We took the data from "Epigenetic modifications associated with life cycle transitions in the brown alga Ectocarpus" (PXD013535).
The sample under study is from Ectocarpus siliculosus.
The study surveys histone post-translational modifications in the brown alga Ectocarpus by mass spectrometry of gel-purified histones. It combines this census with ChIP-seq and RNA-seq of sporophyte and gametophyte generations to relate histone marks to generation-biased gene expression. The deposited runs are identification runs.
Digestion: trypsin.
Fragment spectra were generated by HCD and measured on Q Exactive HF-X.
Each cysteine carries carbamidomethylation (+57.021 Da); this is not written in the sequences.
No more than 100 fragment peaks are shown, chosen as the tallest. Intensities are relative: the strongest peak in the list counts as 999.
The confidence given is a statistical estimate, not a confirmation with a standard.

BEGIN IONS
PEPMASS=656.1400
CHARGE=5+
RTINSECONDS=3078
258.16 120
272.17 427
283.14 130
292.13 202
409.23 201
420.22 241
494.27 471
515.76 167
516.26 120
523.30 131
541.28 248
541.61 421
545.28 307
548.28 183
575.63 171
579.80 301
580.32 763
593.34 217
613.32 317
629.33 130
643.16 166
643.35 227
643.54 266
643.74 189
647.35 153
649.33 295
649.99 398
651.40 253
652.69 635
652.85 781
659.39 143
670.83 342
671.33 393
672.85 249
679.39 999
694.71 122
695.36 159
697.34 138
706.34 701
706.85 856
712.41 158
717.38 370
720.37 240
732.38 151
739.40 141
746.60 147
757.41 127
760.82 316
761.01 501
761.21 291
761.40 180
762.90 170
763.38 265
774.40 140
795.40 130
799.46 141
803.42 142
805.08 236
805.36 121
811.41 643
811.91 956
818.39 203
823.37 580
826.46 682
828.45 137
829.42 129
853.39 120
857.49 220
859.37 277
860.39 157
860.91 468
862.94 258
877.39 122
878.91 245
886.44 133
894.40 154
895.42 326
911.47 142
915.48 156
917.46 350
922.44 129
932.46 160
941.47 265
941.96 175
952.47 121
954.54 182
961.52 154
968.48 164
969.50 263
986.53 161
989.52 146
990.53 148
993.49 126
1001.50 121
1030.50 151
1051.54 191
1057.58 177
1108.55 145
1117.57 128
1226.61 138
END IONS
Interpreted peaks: 494.27 (y4) | 593.34 (y5) | 915.48 (y9) | 1030.50 (y10) | 515.76 (y10++) | 579.80 (y11++) | 629.33 (y12++) | 672.85 (y13++) | 911.47 (y25+++) | 545.28 (b5) | 860.91 (b15++) | 917.46 (b16++) | 258.16 (y2-H2O) | 649.33 (b11-NH3++) | 1001.50 (b18-H2O++) | 1051.54 (b19-NH3++)
ID: VGIM(ox)QHIERHPGSFDIVSVKDGAGHVFATR
Conf.: 0.90
Modifications: oxidation on M4
Molecular formula: C144H226N44O42S
Explained intensity: 15%
Organism: Ectocarpus siliculosus
Stretches of unproven order: V1-Q5, H6-D15, G22-H25, F27-R30